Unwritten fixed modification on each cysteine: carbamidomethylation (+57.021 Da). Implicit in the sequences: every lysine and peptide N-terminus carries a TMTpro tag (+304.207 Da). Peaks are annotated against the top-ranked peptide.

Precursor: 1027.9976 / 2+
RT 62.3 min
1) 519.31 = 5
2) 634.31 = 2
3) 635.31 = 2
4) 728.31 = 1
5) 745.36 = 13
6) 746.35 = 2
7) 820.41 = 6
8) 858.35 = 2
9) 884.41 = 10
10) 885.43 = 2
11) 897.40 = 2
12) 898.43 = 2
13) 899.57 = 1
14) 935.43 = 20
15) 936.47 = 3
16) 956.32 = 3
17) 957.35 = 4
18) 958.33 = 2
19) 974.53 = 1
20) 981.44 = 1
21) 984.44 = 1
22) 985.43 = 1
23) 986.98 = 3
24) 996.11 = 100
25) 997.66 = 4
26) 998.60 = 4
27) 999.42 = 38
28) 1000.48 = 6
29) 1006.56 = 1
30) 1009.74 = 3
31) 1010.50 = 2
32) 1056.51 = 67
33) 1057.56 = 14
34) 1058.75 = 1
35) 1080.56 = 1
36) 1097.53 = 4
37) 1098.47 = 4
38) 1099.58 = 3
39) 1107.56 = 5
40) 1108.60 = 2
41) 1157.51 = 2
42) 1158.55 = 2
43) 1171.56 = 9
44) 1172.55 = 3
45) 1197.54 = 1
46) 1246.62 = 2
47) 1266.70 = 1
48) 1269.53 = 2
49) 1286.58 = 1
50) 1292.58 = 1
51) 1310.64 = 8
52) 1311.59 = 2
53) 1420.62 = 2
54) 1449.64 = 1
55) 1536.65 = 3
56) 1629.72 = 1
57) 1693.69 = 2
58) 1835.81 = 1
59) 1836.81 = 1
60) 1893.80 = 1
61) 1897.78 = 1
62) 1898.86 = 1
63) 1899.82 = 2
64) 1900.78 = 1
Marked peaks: y(9)+ at 1056.51, b(6)+ at 999.42, y(9)+ M+1 at 1057.56, y(6)+ at 745.36, b(5)+ at 884.41, y(10)+ at 1171.56, b(9)+ at 1310.64, b(6)+ M+1 at 1000.48, y(4)+ at 519.31, y(10)+ M+1 at 1172.55, b(11)+ at 1536.65, y(6)+ M+1 at 746.35, b(9)+ M+1 at 1311.59, b(5)+ M+1 at 885.43, b(8)+ at 1197.54
First choice: GPM(+15.99)YDDPTLPEGWTR, probability 0.99
Protein match: Methyl-CpG-binding protein 2 (MECP2, P51608)
Protein's organism: Homo sapiens
Measured neutral mass: 2053.981 Da
Order taken from the database: G1-D5, P7-T8, P10-E11, G12-R15

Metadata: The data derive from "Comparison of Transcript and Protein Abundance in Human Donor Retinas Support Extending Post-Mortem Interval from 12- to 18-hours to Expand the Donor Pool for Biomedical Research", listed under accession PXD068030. Derived from Homo sapiens. The sample: material: retina (macular punch inferior to fovea); mixed in multiplex: post-mortem interval 12 h and 18 h, 7 donors; fraction: high pH fraction 20% acetonitrile. Proteolytic enzyme: trypsin. Setup: Orbitrap Eclipse, CID. Fragment masses are of low resolution, good to about 0.5 m/z.